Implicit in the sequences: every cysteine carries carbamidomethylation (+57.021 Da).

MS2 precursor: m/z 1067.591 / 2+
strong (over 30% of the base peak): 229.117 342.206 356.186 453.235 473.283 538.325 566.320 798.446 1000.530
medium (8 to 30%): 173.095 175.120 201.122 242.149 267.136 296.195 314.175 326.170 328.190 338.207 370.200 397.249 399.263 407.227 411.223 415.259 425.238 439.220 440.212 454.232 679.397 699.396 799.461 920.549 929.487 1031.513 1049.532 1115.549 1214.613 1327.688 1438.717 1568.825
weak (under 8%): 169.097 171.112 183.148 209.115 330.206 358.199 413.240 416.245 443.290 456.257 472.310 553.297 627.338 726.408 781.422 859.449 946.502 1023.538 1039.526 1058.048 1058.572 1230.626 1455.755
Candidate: (pyro)-QLLDIIQLVDAMPLDNLAR 99%
Share of listed intensity explained: 60%; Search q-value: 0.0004; Source protein: MIR domain-containing protein (CHLRE_16g665450v5, A0A2K3CTW4); Neutral mass: 2133.167 Da; Order not shown by the fragments: Q1-L3, P13-D15, N16-A18
Peaks accounted for: 453.235 (b4); 566.320 (b5); 798.446 (y7); 473.283 (y4); 1000.530 (y9); 538.325 (a5); 229.117 (internal LD); 1115.549 (y10); 1214.613 (y11); 338.207 (b3); 175.120 (y1); 242.149 (internal IQ); 1327.688 (y12); 201.122 (internal LD-CO); 425.238 (a4); 326.170 (internal PLD); 929.487 (y8); 1438.717 (y13-NH3); 1568.825 (y14); 440.212 (internal PLDN); 679.397 (b6); 920.549 (b8); 946.502 (y17-H2O++); 1455.755 (y13); 1058.572 (precursor-H2O++); 456.257 (y4-NH3); 781.422 (y7-NH3); 553.297 (internal PLDNL)

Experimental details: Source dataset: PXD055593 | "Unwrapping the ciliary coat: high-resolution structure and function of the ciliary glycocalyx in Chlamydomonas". This sample is of Chlamydomonas reinhardtii origin. Cleavage enzyme: trypsin. The peptide ions were fragmented by HCD; the mass spectrometer was Q Exactive HF.